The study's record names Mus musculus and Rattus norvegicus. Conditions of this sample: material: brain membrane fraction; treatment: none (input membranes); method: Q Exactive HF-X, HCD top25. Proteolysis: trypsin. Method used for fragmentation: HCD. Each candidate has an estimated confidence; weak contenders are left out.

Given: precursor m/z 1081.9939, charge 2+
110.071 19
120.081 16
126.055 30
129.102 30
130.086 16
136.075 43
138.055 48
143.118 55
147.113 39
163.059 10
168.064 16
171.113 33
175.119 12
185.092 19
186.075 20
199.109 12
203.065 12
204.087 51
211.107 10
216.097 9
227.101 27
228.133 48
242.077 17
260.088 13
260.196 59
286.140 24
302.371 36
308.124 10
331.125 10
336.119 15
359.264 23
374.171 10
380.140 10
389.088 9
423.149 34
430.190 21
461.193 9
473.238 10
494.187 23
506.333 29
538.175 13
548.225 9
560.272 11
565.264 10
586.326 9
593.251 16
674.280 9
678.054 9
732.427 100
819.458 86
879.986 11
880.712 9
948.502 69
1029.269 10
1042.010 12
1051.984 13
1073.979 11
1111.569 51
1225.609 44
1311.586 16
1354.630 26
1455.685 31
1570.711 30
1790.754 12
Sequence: AVDSGYDTENYESPEFVLK (99%)
Monoisotopic mass: 2161.9692 Da; Precursor error: +1.9 ppm; Backbone bonds with an ion: 14 of 18; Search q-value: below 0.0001; Protein: Serine/threonine-protein kinase LMTK1 (Aatk, Q80YE4); Position in protein: 938-956; Protein's organism: Mus musculus; Neutral mass: 2161.973 Da; Order not fixed by the main ion series: A1-V2, S4-G5, T8-E9, P14-E15
Explained peaks: {"F immonium": 120.081, "y1-H2O+": 129.102, "y1-NH3+": 130.086, "Y immonium": 136.075, "a2+": 143.118, "y1+": 147.113, "b2+": 171.113, "internal SP": 185.092, "internal PE-CO": 199.109, "internal DS": 203.065, "internal PE": 227.101, "internal DSG-H2O": 242.077, "internal DSG": 260.088, "y2+": 260.196, "b3+": 286.140, "internal SGY": 308.124, "internal GYD": 336.119, "y3+": 359.264, "internal PEF": 374.171, "internal YDT": 380.140, "internal DSGY": 423.149, "b5+": 430.190, "internal PEFV": 473.238, "internal NYES": 494.187, "y4+": 506.333, "a6+": 565.264, "internal PEFVL": 586.326, "b6+": 593.251, "y6+": 732.427, "y7+": 819.458, "y8+": 948.502, "y9+": 1111.569, "y10+": 1225.609, "y12+": 1455.685, "y13+": 1570.711}